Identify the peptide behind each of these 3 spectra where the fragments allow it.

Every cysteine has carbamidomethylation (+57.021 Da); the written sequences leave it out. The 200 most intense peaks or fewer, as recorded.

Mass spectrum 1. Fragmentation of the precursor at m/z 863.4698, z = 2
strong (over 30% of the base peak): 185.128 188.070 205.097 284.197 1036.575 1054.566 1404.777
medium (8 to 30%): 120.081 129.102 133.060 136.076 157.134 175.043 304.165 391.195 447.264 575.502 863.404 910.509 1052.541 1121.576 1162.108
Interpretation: no reliable match

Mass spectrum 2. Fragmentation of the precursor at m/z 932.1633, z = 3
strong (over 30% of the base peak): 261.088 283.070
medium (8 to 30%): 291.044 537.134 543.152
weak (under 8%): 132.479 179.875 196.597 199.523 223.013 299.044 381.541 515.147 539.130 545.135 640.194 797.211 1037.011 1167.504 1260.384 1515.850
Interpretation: unknown

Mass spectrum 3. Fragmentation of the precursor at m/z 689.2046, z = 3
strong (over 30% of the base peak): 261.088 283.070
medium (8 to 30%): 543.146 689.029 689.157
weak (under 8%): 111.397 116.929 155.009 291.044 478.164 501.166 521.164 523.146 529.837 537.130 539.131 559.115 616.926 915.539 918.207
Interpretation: not identified

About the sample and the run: Species: Nitrososphaera viennensis EN76. Protease for the digest: trypsin. MS instrument: Q Exactive Plus. Fragment peaks have been charge-reduced to 1+ wherever their charge could be determined.